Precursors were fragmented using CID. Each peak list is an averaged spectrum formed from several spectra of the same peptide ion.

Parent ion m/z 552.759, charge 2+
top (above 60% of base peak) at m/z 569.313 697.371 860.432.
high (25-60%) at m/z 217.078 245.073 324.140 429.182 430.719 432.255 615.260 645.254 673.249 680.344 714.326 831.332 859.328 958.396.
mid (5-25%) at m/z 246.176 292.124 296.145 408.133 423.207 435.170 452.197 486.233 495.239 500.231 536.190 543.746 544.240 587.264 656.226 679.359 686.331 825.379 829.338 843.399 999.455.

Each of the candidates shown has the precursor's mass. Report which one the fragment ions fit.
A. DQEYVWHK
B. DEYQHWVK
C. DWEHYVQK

B, that is, DEYQHWVK. Count of matched b and y ions: 4 for A, 13 for B and 2 for C.

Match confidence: very strong, 99%
Matched peaks:
860.43,y6
569.31,y4
697.37,y5
673.25,b5
432.26,y3
859.33,b6
680.34,y5-17
217.08,a2
245.07,b2
430.72,y6^2+
958.40,b7
429.18,YQH internal
615.26,YQHW internal
645.25,a5
324.14,HW internal
831.33,a6
486.23,y7-18^2+
544.24,prec-17^2+
246.18,y2
495.24,y7^2+
452.20,QHW internal
423.21,HWV internal
408.13,b3
536.19,b4
292.12,YQ internal
843.40,y6-17
543.75,prec-18^2+
296.15,HW-28 internal
656.23,b5-17